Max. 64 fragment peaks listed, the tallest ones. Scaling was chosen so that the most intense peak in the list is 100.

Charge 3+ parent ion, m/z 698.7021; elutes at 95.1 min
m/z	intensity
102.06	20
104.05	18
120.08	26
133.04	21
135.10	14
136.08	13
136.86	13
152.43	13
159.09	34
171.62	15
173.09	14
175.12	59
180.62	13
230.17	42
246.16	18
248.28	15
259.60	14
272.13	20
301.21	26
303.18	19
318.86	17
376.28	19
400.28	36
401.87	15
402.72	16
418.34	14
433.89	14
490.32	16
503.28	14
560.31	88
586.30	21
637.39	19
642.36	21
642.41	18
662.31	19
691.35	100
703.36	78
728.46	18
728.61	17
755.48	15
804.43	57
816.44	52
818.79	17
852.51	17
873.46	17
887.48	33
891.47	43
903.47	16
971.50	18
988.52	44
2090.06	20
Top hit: [TMT6plex]-AVC[Carbamidomethyl]MLSNTTAIAEAWAR - 0.99
Precursor mass error: +11.6 ppm; Explained intensity: 64%
Peak labels:
mz,ion
102.06,Imm-E
104.05,Imm-M
133.04,Imm-C(cam)
159.09,Imm-W
173.09,int. TA
175.12,y1
230.17,cleaved tag
246.16,y2
272.13,int. AEA
301.21,b1
400.28,b2
503.28,y4
560.31,b3
691.35,b4
703.36,y6
804.43,b5
816.44,y7
873.46,b6-H2O
887.48,y8
891.47,b6
971.50,y9-NH3
988.52,y9

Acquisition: Sample conditions: organism: Mus musculus; material: skin; treatment: vehicle (propylene glycol, ethanol, water); time: 1 week; fraction: 4. The digest was prepared with trypsin. The measurements used Q Exactive as the mass spectrometer and HCD for fragmentation.